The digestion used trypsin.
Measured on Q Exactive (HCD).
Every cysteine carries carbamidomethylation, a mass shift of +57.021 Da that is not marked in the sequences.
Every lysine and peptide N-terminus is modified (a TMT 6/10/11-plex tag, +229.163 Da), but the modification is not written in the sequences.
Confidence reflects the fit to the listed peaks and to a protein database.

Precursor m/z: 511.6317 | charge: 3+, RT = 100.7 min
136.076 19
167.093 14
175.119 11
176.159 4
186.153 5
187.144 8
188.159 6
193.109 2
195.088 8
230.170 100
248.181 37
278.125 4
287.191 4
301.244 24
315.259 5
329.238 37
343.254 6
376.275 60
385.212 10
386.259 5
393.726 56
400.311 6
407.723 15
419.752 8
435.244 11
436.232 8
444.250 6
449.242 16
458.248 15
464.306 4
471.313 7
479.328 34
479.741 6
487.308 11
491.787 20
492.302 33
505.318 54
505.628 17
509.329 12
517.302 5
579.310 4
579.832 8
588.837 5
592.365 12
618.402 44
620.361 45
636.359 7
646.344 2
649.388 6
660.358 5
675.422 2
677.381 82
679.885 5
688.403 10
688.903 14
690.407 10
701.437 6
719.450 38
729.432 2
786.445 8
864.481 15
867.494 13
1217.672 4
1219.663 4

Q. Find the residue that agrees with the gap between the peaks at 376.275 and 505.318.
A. For a gap of 129.043, the match is glutamate (E), with residue mass 129.043.

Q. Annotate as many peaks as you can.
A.
  376.275 y1+ +K
  505.318 y2+ +E
  618.402 y3+ +L
  719.450 y4+ +T
  329.238 b1+ +V
  492.302 b2+ +Y
  620.361 b3+ +Q
  677.381 b4+ +G
  407.723 b5++ +H
  458.248 b6++ +T
  579.310 b8++ +LE
  487.308 y2-H2O+
  701.437 y4-H2O+
  419.752 y5-H2O++
  660.358 b4-NH3+
  449.242 b6-H2O++
  301.244 a1+
  464.306 a2+
  592.365 a3+
  649.388 a4+
  505.628 precursor-H2O+++
  167.093 int. GH-CO
  195.088 int. GH
  136.076 Y immonium
  230.170 intact tag

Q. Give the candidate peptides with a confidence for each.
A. VYQGHTLEK
P(correct): 0.99

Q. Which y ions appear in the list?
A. y1, y2, y3 and y4.